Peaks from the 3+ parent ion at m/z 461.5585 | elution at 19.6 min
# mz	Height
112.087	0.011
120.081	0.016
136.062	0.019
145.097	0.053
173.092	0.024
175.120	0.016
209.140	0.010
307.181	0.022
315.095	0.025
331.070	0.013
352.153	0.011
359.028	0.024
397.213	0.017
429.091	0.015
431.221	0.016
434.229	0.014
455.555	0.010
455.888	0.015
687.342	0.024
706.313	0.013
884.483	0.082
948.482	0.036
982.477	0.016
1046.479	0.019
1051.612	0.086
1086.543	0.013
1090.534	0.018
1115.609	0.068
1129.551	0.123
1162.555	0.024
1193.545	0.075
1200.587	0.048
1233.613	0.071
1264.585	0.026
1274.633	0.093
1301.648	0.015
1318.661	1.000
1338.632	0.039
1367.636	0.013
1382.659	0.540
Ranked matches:
1. TAFDRDRAM(ox)QR, probability 90%
Modifications: oxidation on M9
Elemental formula: C55H91N21O19S
Precursor mass error: +1.1 ppm
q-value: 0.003
Protein match: E3 ubiquitin-protein ligase TRIP12 (TRIP12, Q14669)
Taxon: Homo sapiens
Measured neutral mass: 1381.654 Da
Marked peaks: {"112.087": "immonium R-17", "120.081": "immonium F", "145.097": "a2", "173.092": "b2", "175.120": "y1", "455.555": "parent-18^3", "455.888": "parent-17^3", "706.313": "b6", "884.483": "y7-64", "948.482": "y7", "1046.479": "y8-17", "1193.545": "y9-17", "1264.585": "y10-17", "1382.659": "parent"}

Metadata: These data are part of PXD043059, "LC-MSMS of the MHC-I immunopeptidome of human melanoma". Sample origin: Homo sapiens. Sample details: extract: MHC class I immunoprecipitated peptides. These peptides were analyzed without prior protease digestion. Instrument for these spectra: orbitrap.